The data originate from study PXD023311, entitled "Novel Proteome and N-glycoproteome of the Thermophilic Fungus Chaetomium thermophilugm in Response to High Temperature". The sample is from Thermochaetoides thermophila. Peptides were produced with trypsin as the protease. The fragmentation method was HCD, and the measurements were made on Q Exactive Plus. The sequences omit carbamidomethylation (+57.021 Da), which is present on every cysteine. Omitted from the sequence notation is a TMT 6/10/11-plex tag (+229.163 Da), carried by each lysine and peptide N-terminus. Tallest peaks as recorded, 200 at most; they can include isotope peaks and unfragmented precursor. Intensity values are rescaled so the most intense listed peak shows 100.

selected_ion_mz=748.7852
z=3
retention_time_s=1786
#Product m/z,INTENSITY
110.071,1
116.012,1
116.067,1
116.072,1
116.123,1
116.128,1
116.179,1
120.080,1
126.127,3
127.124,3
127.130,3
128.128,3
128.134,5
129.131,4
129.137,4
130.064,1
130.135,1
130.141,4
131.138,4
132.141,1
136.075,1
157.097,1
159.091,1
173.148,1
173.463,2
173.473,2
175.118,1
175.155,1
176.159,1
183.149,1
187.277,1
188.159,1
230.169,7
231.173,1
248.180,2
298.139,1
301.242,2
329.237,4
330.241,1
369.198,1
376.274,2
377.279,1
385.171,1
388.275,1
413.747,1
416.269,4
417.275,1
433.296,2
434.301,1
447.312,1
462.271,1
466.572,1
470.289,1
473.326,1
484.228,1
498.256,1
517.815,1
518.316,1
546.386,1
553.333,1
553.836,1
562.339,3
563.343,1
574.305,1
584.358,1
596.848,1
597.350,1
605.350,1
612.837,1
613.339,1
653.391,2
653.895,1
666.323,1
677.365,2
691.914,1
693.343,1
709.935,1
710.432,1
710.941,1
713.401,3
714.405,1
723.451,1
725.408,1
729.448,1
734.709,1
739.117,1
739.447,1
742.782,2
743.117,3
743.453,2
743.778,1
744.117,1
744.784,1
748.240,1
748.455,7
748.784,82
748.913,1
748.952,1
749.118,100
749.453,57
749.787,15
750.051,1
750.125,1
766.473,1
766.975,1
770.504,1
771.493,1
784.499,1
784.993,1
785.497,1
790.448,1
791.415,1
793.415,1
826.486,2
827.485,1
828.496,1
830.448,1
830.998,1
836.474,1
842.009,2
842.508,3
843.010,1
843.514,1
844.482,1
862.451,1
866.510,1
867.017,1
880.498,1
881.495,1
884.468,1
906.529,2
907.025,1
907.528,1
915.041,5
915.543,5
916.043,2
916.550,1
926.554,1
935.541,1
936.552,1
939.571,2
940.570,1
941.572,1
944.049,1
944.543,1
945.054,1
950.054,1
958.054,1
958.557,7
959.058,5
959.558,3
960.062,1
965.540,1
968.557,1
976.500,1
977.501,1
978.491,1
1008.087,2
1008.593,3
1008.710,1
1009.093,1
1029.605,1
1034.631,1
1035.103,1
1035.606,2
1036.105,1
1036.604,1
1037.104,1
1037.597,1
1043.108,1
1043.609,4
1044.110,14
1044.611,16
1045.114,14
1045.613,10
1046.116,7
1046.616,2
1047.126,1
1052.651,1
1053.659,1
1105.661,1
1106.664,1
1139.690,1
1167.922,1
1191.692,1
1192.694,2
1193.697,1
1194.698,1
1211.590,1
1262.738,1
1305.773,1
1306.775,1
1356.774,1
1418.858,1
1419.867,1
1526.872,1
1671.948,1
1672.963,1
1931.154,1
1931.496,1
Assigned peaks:
mz,ion
376.274,y1 +K
433.296,y2 +G
562.339,y3 +E
677.365,y4 +D
1034.631,y5 +K
517.815,y5(2+)
1105.661,y6 +A
553.333,y6(2+)
1192.694,y7 +S
596.848,y7(2+)
1305.773,y8 +L
653.391,y8(2+)
1418.858,y9 +L
709.935,y9(2+)
766.473,y10(2+) +I
830.998,y11(2+) +E
866.510,y12(2+) +A
915.041,y13(2+) +P
958.557,y14(2+) +S
329.237,b1 +V
416.269,b2 +S
584.358,b4 +PA
713.401,b5 +E
826.486,b6 +I
939.571,b7 +L
1052.651,b8 +L
1139.690,b9 +S
784.499,b11(2+) +AK
842.009,b12(2+) +D
906.529,b13(2+) +E
950.054,y14-NH3(2+)
301.242,a1
388.275,a2
742.782,parent-H2O(3+)
743.117,parent-NH3(3+)
748.784,parent(3+)
298.139,PAE internal
385.171,SPAE internal
230.169,whole tag
126.127,reporter ion
127.124,reporter ion
127.130,reporter ion
128.128,reporter ion
128.134,reporter ion
129.131,reporter ion
129.137,reporter ion
130.135,reporter ion
130.141,reporter ion
131.138,reporter ion
132.141,reporter ion+i
231.173,whole tag+i
330.241,b1+i
377.279,y1+i
417.275,b2+i
434.301,y2+i
518.316,y5(2+)+i
553.836,y6(2+)+i
563.343,y3+i
597.350,y7(2+)+i
653.895,y8(2+)+i
710.432,y9(2+)+i
710.941,y9(2+)+2i
714.405,b5+i
743.453,parent-NH3(3+)+i
749.118,parent(3+)+i
749.453,parent(3+)+2i
749.787,parent(3+)+3i
766.975,y10(2+)+i
827.485,b6+i
828.496,b6+2i
842.508,b12(2+)+i
843.010,b12(2+)+2i
843.514,b12(2+)+3i
867.017,y12(2+)+i
907.025,b13(2+)+i
907.528,b13(2+)+2i
915.543,y13(2+)+i
916.043,y13(2+)+2i
916.550,y13(2+)+3i
940.570,b7+i
941.572,b7+2i
959.058,y14(2+)+i
959.558,y14(2+)+2i
960.062,y14(2+)+3i
1053.659,b8+i
1106.664,y6+i
1193.697,y7+i
1194.698,y7+2i
1306.775,y8+i
1419.867,y9+i
Sequence: VSPAEILLSAKDEGK
Confidence: 99%
PTMs: only the fixed ones; Monoisotopic mass: 2243.3345 Da; Intensity explained: 75%; From protein: Ankyrin-repeat containing protein (CTHT_0027760, G0S782); Residues: 38-52; Precursor neutral mass: 2243.334 Da; Order not fixed by the main ion series: none